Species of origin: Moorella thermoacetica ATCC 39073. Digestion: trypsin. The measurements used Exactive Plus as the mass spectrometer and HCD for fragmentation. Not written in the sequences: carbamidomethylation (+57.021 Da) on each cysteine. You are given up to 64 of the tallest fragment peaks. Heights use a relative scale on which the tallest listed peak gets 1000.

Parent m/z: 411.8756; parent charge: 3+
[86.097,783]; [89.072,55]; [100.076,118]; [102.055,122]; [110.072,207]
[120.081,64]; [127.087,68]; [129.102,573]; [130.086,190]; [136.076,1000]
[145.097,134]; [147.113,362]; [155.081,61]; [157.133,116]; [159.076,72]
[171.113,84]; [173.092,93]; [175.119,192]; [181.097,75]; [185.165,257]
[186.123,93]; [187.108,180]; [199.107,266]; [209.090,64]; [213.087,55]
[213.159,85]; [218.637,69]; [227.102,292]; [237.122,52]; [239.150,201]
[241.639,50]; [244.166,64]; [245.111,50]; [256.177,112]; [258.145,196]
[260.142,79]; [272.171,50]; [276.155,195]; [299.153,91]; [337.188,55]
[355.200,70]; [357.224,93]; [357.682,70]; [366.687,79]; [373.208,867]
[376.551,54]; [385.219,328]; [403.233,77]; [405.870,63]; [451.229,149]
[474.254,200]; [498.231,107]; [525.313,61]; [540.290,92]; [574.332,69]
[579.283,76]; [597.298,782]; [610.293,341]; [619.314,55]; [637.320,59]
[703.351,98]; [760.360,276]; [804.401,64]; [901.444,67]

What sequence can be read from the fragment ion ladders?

A precursor at m/z 411.8756 with charge 3+ means a neutral mass of 1232.605 Da.

The y ladder begins at 19.018 (water plus a proton) and is read from the C-terminus:
y1 147.113: +128.095 = K
y2 276.155: +129.042 = E
y3 373.208: +97.053 = P
y4 474.254: +101.046 = T
y5 637.320: +163.066 = Y
Between the last y ion and the whole peptide (MH+): 596.29 = a stretch of undetermined residues

Stepping through the b ions from the N-terminus, beginning from a proton (1.007):
b2 256.177: +255.170 = possibly R + V
b3 385.219: +129.042 = E
b5 597.298: +212.079 = possibly D + P
b6 760.360: +163.062 = Y

That gives [255.170 Da]E[212.079 Da]YTPEK; these steps do not settle the rest.

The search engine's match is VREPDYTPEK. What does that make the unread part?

- VR: calculated 255.170, observed 255.170
- PD: calculated 212.080, observed 212.079
Its calculated mass is 1232.604 Da, and the precursor gives 1232.605.

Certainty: almost certain
Ion assignments:
102.055: imm E
120.081: b2-NH3^2+
129.102: y1-H2O
130.086: y1-NH3
136.076: imm Y
147.113: y1
171.113: TP-CO internal
181.097: TP-H2O internal
187.108: y3^2+
199.107: TP internal
209.090: EP-H2O internal
213.087: PD internal
227.102: EP internal
239.150: b2-NH3
241.639: b4^2+
256.177: b2
258.145: y2-H2O
276.155: y2
299.153: b5^2+
355.200: y3-H2O
357.224: a3
373.208: y3
385.219: b3
405.870: parent-H2O^3+
474.254: y4
498.231: REPD internal
579.283: b5-H2O
597.298: b5
619.314: y5-H2O
637.320: y5
760.360: b6